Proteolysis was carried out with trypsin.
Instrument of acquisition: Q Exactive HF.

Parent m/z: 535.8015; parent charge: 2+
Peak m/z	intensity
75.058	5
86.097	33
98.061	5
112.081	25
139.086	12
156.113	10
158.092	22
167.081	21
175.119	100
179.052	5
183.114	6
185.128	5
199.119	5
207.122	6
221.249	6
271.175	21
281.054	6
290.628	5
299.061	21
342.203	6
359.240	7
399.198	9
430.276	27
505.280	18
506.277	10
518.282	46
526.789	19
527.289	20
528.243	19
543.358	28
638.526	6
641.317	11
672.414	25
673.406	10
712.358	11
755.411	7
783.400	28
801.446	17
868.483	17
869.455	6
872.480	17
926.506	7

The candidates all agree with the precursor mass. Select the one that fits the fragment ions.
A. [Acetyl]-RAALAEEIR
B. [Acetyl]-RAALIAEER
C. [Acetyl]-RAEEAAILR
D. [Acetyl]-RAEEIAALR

Candidate D, [Acetyl]-RAEEIAALR. b and y ions matched: 5 for A, 4 for B, 9 for C and 12 for D.

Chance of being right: 90%
Annotation: 86.097 -> immonium L/I, 158.092 -> y1-NH3, 175.119 -> y1, 185.128 -> internal IA, 199.119 -> b1, 271.175 -> y2-NH3, 359.240 -> y3, 399.198 -> b3, 430.276 -> y4, 526.789 -> precursor-H2O^2+, 527.289 -> precursor-NH3^2+, 528.243 -> b4, 543.358 -> y5, 641.317 -> b5, 712.358 -> b6, 783.400 -> b7, 801.446 -> y7, 872.480 -> y8